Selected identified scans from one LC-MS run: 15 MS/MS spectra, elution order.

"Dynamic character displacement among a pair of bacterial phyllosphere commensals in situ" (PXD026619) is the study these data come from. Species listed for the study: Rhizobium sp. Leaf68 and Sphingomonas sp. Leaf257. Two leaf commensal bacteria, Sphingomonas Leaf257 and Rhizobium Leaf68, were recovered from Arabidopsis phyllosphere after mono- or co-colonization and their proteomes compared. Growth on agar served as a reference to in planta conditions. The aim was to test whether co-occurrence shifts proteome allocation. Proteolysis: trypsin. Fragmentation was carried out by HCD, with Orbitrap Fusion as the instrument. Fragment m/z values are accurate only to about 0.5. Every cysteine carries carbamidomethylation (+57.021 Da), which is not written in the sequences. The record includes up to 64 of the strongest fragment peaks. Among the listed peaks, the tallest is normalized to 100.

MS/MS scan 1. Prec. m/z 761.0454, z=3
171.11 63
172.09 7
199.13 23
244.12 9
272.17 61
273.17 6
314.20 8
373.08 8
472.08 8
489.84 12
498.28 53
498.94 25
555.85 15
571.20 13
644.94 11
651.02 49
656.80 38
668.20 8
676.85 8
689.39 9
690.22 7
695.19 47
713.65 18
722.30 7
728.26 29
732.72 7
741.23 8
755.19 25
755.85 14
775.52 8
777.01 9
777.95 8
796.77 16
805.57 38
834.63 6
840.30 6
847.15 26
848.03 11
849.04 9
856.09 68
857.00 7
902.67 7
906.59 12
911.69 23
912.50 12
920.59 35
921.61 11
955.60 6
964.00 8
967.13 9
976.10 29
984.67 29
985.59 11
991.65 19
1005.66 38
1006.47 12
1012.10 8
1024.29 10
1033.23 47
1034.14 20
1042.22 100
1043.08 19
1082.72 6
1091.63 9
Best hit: VVDQETGAELEDNRPAREPR [secure, 99%]
Peak annotations:
m/z 272.17: y2
m/z 498.28: y8^2+
m/z 555.85: y9^2+
m/z 676.85: y11^2+
m/z 741.23: y12^2+
m/z 777.01: y13^2+
m/z 805.57: y14^2+
m/z 856.09: y15^2+
m/z 920.59: y16^2+
m/z 984.67: y17^2+
m/z 656.80: y17^3+
m/z 1042.22: y18^2+
m/z 695.19: y18^3+
m/z 1091.63: y19^2+
m/z 728.26: y19^3+
m/z 199.13: b2
m/z 314.20: b3
m/z 571.20: b5
m/z 1005.66: b18^2+
m/z 847.15: y15-18^2+
m/z 1082.72: y19-18^2+
m/z 171.11: a2
m/z 755.19: parent-18^3+

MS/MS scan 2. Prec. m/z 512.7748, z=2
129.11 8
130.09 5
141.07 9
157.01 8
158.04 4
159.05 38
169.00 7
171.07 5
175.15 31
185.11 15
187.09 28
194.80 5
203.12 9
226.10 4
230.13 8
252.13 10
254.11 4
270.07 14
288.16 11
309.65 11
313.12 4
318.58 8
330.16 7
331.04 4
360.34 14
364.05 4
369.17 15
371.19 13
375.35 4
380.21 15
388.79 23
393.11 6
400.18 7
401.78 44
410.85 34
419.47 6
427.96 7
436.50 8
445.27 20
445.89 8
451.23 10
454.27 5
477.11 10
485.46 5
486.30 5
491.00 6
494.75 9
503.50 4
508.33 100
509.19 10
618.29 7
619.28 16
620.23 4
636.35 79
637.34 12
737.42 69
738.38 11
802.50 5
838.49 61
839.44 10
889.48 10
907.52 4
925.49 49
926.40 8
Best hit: VSTTQGYLR [secure, 99%]
Peak annotations:
m/z 175.15: y1
m/z 451.23: y3
m/z 508.33: y4
m/z 636.35: y5
m/z 737.42: y6
m/z 369.17: y6^2+
m/z 838.49: y7
m/z 925.49: y8
m/z 187.09: b2
m/z 619.28: y5-17
m/z 360.34: y6-18^2+
m/z 410.85: y7-18^2+
m/z 907.52: y8-18
m/z 270.07: b3-18
m/z 371.19: b4-18
m/z 159.05: a2
m/z 288.16: b3 or y2
m/z 509.19: y4 13C
m/z 620.23: y5-17 13C
m/z 637.34: y5 13C
m/z 738.38: y6 13C
m/z 839.44: y7 13C
m/z 926.40: y8 13C

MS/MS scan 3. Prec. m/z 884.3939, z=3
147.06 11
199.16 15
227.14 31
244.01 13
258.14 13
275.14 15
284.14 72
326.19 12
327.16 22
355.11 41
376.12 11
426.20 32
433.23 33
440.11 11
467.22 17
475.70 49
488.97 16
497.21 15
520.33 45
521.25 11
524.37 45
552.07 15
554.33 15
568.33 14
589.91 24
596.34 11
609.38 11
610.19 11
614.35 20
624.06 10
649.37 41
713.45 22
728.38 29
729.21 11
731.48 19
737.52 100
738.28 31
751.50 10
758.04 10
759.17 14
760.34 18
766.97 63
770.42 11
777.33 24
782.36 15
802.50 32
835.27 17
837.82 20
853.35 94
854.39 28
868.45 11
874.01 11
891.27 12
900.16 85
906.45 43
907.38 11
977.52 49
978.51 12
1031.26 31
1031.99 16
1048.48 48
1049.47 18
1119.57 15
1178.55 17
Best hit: NEATDHNAPPMPEGAAAAEQESGTQK [secure, 99%]
Peak annotations:
m/z 147.06: y1
m/z 275.14: y2
m/z 376.12: y3
m/z 433.23: y4
m/z 520.33: y5
m/z 649.37: y6
m/z 777.33: y7
m/z 906.45: y8
m/z 977.52: y9
m/z 1048.48: y10
m/z 1119.57: y11
m/z 737.52: y15^2+
m/z 900.16: y18^2+
m/z 244.01: b2
m/z 782.36: b7
m/z 853.35: b8
m/z 475.70: b9^2+
m/z 524.37: b10^2+
m/z 1178.55: b11
m/z 589.91: b11^2+
m/z 731.48: b14^2+
m/z 766.97: b15^2+
m/z 802.50: b16^2+
m/z 837.82: b17^2+
m/z 258.14: y2-17
m/z 760.34: y7-17
m/z 728.38: y15-18^2+
m/z 835.27: b8-18
m/z 758.04: b15-18^2+
m/z 521.25: y5 13C
m/z 854.39: b8 13C
m/z 907.38: y8 13C
m/z 978.51: y9 13C
m/z 1049.47: y10 13C

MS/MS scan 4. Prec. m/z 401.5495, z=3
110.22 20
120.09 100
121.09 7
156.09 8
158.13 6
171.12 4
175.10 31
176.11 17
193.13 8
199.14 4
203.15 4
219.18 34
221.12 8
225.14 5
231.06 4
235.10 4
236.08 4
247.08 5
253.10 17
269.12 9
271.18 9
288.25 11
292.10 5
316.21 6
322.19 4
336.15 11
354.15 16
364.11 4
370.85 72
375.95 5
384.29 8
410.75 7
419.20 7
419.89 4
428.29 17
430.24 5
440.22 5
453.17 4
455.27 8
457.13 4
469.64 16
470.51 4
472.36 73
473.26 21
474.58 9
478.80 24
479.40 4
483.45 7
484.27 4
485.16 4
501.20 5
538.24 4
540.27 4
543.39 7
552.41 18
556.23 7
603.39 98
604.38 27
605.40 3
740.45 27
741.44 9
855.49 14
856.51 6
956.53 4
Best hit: VFTDHMALIR [secure, 99%]
Peak annotations:
m/z 175.10: y1
m/z 288.25: y2
m/z 472.36: y4
m/z 603.39: y5
m/z 740.45: y6
m/z 370.85: y6^2+
m/z 855.49: y7
m/z 428.29: y7^2+
m/z 956.53: y8
m/z 478.80: y8^2+
m/z 552.41: y9^2+
m/z 247.08: b2
m/z 158.13: y1-17
m/z 271.18: y2-17
m/z 384.29: y3-17
m/z 219.18: a2
m/z 110.22: imm H
m/z 120.09: imm F
m/z 473.26: y4 13C
m/z 604.38: y5 13C
m/z 741.44: y6 13C
m/z 856.51: y7 13C

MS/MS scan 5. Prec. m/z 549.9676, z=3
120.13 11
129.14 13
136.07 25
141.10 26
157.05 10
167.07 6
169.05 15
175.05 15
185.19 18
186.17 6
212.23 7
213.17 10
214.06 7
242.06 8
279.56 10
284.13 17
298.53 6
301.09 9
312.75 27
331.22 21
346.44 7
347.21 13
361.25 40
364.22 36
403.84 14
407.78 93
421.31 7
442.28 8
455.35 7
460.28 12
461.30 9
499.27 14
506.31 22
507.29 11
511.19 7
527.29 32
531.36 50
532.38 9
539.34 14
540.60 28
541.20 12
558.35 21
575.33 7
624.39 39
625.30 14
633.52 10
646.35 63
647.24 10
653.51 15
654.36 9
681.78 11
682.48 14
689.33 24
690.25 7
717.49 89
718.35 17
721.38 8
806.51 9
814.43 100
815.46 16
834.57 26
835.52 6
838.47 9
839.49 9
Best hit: LLHYPPIPADAEGVR [secure, 99%]
Peak annotations:
m/z 175.05: y1
m/z 331.22: y3
m/z 460.28: y4
m/z 531.36: y5
m/z 646.35: y6
m/z 717.49: y7
m/z 814.43: y8
m/z 407.78: y8^2+
m/z 364.22: b3
m/z 527.29: b4
m/z 624.39: b5
m/z 312.75: b5^2+
m/z 721.38: b6
m/z 361.25: b6^2+
m/z 834.57: b7
m/z 442.28: y4-18
m/z 455.35: y9-18^2+
m/z 136.07: imm Y
m/z 532.38: y5 13C
m/z 625.30: b5 13C
m/z 647.24: y6 13C
m/z 718.35: y7 13C
m/z 815.46: y8 13C
m/z 835.52: b7 13C

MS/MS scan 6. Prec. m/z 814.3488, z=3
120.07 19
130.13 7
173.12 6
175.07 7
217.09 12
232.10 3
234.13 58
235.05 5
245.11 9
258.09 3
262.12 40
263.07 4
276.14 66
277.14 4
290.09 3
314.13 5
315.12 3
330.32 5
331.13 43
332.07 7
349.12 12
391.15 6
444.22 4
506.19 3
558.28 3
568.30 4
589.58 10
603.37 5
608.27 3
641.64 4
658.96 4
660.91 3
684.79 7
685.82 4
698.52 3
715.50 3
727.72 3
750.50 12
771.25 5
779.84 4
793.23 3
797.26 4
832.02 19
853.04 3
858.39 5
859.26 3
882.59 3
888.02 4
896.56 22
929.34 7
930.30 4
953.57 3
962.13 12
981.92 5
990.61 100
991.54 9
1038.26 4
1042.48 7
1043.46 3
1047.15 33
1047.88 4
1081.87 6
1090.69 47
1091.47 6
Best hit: NFSIGMEYMYHQYRDDDTR [secure, 99%]
Peak annotations:
m/z 175.07: y1
m/z 276.14: y2
m/z 391.15: y3
m/z 506.19: y4
m/z 684.79: y10^2+
m/z 750.50: y11^2+
m/z 832.02: y12^2+
m/z 896.56: y13^2+
m/z 962.13: y14^2+
m/z 990.61: y15^2+
m/z 1047.15: y16^2+
m/z 1090.69: y17^2+
m/z 262.12: b2
m/z 349.12: b3
m/z 258.09: y2-18
m/z 245.11: b2-17
m/z 331.13: b3-18
m/z 444.22: b4-18
m/z 234.13: a2
m/z 120.07: imm F

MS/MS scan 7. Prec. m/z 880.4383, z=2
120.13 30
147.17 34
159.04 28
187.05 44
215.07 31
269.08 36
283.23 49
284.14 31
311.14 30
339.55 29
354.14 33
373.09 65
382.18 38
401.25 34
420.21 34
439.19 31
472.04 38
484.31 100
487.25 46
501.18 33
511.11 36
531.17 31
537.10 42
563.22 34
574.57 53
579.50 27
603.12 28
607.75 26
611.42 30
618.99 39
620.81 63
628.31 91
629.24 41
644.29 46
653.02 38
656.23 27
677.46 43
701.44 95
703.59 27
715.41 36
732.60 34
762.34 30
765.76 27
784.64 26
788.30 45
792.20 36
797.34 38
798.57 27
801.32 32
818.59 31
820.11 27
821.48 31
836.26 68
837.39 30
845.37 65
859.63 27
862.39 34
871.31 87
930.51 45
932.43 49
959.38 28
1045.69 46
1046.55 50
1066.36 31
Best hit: ADADVTAALSVEEIEAR [probable, 90%]
Peak annotations:
m/z 845.37: y7
m/z 932.43: y8
m/z 1045.69: y9
m/z 187.05: b2
m/z 373.09: b4
m/z 472.04: b5
m/z 644.29: b7
m/z 159.04: a2
m/z 871.31: parent-18^2+

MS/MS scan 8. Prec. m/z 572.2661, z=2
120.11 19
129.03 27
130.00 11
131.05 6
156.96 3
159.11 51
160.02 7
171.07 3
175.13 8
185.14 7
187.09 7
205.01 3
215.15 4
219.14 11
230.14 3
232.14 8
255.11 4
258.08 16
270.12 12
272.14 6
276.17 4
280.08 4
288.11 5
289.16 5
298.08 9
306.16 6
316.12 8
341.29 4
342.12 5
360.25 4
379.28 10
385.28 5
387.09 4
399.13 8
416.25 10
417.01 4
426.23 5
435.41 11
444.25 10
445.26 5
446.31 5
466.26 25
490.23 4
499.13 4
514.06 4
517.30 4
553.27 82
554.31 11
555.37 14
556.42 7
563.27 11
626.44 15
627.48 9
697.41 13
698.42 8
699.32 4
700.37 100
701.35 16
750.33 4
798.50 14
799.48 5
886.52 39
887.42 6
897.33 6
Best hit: GAEWFSSFGR [secure, 99%]
Peak annotations:
m/z 175.13: y1
m/z 232.14: y2
m/z 379.28: y3
m/z 466.26: y4
m/z 553.27: y5
m/z 700.37: y6
m/z 886.52: y7
m/z 129.03: b2
m/z 258.08: b3
m/z 444.25: b4
m/z 215.15: y2-17
m/z 426.23: b4-18
m/z 230.14: a3
m/z 416.25: a4
m/z 120.11: imm F
m/z 159.11: imm W
m/z 554.31: y5 13C
m/z 701.35: y6 13C
m/z 887.42: y7 13C

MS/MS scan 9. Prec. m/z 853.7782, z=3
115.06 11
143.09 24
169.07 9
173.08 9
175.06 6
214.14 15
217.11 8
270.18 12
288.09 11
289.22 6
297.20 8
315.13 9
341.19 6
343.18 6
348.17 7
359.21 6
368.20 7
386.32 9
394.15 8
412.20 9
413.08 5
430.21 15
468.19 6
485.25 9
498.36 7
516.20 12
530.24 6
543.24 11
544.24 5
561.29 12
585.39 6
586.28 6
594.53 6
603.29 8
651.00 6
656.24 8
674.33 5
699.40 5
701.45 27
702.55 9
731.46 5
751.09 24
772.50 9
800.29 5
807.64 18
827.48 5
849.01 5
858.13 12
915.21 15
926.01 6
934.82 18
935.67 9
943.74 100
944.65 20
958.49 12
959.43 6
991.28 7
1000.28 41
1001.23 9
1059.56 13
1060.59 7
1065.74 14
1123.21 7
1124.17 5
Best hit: AAATDMLGNTLVTIQTGEAGKQVNR [secure, 99%]
Peak annotations:
m/z 175.06: y1
m/z 516.20: y4
m/z 701.45: y6
m/z 772.50: y7
m/z 958.49: y9
m/z 594.53: y11^2+
m/z 651.00: y12^2+
m/z 807.64: y15^2+
m/z 858.13: y16^2+
m/z 915.21: y17^2+
m/z 943.74: y18^2+
m/z 1000.28: y19^2+
m/z 1065.74: y20^2+
m/z 1123.21: y21^2+
m/z 143.09: b2
m/z 214.14: b3
m/z 315.13: b4
m/z 430.21: b5
m/z 561.29: b6
m/z 674.33: b7
m/z 731.46: b8
m/z 498.36: y4-18
m/z 849.01: y16-18^2+
m/z 297.20: b4-18
m/z 412.20: b5-18
m/z 543.24: b6-18
m/z 656.24: b7-18
m/z 827.48: b9-18
m/z 115.06: a2
m/z 751.09: y14^2+ or b15^2+
m/z 1059.56: y10 or b11
m/z 544.24: b6-18 13C
m/z 702.55: y6 13C
m/z 959.43: y9 13C

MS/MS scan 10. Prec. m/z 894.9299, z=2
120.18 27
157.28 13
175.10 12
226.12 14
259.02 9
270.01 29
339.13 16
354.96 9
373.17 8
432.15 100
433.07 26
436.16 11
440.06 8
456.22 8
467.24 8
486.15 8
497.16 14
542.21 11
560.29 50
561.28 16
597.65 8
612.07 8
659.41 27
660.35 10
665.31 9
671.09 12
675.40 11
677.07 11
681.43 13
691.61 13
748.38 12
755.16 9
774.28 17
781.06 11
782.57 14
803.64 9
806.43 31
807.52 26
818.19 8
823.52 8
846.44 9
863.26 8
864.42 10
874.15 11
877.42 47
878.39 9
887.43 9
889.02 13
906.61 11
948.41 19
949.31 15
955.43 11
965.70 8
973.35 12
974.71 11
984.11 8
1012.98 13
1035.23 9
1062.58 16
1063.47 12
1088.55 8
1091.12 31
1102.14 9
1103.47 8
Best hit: ALGPDSWNAAFVQPCR [secure, 99%]
Peak annotations:
m/z 175.10: y1
m/z 432.15: y3
m/z 560.29: y4
m/z 659.41: y5
m/z 806.43: y6
m/z 877.42: y7
m/z 948.41: y8
m/z 1062.58: y9
m/z 339.13: b4
m/z 542.21: y4-18
m/z 436.16: b5-18
m/z 823.52: b8-18
m/z 965.70: b10-18
m/z 120.18: imm F
m/z 433.07: y3 13C
m/z 561.28: y4 13C
m/z 660.35: y5 13C
m/z 878.39: y7 13C
m/z 949.31: y8 13C
m/z 1063.47: y9 13C

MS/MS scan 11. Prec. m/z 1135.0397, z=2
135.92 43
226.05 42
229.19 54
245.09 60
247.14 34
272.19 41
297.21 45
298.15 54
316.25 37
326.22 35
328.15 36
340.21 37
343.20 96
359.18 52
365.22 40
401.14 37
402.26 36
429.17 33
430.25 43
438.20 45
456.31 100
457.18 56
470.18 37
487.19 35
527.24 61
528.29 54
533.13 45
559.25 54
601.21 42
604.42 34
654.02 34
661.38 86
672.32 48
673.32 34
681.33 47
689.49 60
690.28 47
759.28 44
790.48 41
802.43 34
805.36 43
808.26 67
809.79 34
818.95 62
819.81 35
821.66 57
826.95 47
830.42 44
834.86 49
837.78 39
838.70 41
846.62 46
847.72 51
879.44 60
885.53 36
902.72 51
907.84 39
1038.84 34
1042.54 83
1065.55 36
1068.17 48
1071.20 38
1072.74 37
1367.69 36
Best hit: FAAGGATNPDPEVYAFGAMQVR [probable, 90%]
Peak annotations:
m/z 402.26: y3
m/z 604.42: y5
m/z 661.38: y6
m/z 879.44: y8
m/z 1042.54: y9
m/z 1367.69: y12
m/z 272.19: b3-18
m/z 672.32: b8-18
m/z 790.48: y14^2+ or y7-18

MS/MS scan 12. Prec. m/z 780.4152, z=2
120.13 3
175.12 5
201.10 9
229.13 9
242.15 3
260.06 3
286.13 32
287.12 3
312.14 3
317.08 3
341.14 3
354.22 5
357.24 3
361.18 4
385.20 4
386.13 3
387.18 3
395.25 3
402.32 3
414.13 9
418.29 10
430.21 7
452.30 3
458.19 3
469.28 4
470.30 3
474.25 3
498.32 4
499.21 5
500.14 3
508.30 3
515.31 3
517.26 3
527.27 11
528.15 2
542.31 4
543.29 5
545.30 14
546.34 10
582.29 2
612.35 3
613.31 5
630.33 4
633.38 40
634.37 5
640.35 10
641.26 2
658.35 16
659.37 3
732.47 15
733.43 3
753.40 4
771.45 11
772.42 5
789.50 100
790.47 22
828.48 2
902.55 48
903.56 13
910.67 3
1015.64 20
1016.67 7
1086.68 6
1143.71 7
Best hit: DLGMGALLGVSQGSVR [secure, 99%]
Peak annotations:
m/z 175.12: y1
m/z 361.18: y3
m/z 418.29: y4
m/z 546.34: y5
m/z 633.38: y6
m/z 732.47: y7
m/z 789.50: y8
m/z 395.25: y8^2+
m/z 902.55: y9
m/z 1015.64: y10
m/z 508.30: y10^2+
m/z 1086.68: y11
m/z 1143.71: y12
m/z 229.13: b2
m/z 286.13: b3
m/z 474.25: b5
m/z 545.30: b6
m/z 658.35: b7
m/z 828.48: b9
m/z 527.27: b6-18
m/z 640.35: b7-18
m/z 753.40: b8-18
m/z 201.10: a2
m/z 517.26: a6
m/z 630.33: a7
m/z 528.15: b6-18 13C
m/z 634.37: y6 13C
m/z 641.26: b7-18 13C
m/z 659.37: b7 13C
m/z 733.43: y7 13C
m/z 790.47: y8 13C
m/z 903.56: y9 13C
m/z 1016.67: y10 13C

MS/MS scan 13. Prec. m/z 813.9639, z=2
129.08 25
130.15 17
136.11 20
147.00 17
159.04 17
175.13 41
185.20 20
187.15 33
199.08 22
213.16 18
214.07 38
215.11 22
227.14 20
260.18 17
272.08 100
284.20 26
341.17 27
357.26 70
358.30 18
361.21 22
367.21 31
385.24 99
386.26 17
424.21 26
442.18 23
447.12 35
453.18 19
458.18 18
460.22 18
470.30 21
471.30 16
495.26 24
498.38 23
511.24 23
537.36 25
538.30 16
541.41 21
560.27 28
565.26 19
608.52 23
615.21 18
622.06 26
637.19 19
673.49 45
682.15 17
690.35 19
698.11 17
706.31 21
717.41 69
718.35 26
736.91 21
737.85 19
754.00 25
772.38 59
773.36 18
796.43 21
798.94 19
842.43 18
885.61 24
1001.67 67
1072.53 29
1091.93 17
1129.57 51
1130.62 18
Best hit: TLGLIGAGNIGSIVADR [secure, 99%]
Peak annotations:
m/z 175.13: y1
m/z 361.21: y3
m/z 460.22: y4
m/z 717.41: y7
m/z 1001.67: y10
m/z 1072.53: y11
m/z 1129.57: y12
m/z 565.26: y12^2+
m/z 622.06: y13^2+
m/z 215.11: b2
m/z 272.08: b3
m/z 385.24: b4
m/z 498.38: b5
m/z 367.21: b4-18
m/z 537.36: b6-18
m/z 187.15: a2
m/z 357.26: a4
m/z 470.30: a5
m/z 386.26: b4 13C
m/z 718.35: y7 13C
m/z 1130.62: y12 13C

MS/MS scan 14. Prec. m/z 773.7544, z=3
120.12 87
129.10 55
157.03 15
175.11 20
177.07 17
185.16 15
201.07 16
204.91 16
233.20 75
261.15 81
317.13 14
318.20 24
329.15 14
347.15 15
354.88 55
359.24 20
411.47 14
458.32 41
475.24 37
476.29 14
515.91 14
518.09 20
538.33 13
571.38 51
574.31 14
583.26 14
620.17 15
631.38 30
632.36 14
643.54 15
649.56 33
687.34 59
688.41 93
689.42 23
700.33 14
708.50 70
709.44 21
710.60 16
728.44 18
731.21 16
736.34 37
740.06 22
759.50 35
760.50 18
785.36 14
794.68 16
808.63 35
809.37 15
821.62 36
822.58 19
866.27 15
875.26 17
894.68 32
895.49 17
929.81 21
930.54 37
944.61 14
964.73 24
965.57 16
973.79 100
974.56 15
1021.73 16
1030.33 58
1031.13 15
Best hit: IFISAGDHDLTDNVIHLVLAR [secure, 99%]
Peak annotations:
m/z 175.11: y1
m/z 359.24: y3
m/z 458.32: y4
m/z 571.38: y5
m/z 708.50: y6
m/z 354.88: y6^2+
m/z 821.62: y7
m/z 411.47: y7^2+
m/z 740.06: y13^2+
m/z 808.63: y14^2+
m/z 894.68: y16^2+
m/z 973.79: y18^2+
m/z 649.56: y18^3+
m/z 1030.33: y19^2+
m/z 687.34: y19^3+
m/z 736.34: y20^3+
m/z 261.15: b2
m/z 643.54: b12^2+
m/z 700.33: b13^2+
m/z 875.26: b16^2+
m/z 233.20: a2
m/z 866.27: y15^2+ or b16-18^2+
m/z 120.12: imm F
m/z 709.44: y6 13C
m/z 822.58: y7 13C

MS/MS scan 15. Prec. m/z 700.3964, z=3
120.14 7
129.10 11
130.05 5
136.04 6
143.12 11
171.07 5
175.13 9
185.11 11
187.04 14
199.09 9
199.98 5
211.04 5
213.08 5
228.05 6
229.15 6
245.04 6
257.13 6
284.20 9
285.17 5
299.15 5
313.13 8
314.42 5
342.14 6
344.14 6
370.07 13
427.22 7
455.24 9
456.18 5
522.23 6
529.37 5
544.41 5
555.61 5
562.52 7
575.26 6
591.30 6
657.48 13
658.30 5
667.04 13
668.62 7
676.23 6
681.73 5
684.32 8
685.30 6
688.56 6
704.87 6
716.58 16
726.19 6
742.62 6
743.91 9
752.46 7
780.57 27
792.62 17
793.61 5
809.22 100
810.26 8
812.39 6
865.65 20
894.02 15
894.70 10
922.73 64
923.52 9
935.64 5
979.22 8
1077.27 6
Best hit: AAIGGIGGAVGGYLLGDLVGGRR [secure, 99%]
Peak annotations:
m/z 175.13: y1
m/z 544.41: y5
m/z 657.48: y6
m/z 667.04: y13^2+
m/z 716.58: y14^2+
m/z 780.57: y16^2+
m/z 809.22: y17^2+
m/z 865.65: y18^2+
m/z 894.02: y19^2+
m/z 922.73: y20^2+
m/z 979.22: y21^2+
m/z 143.12: b2
m/z 370.07: b5
m/z 427.22: y4-18
m/z 455.24: a6
m/z 136.04: imm Y
m/z 658.30: y6 13C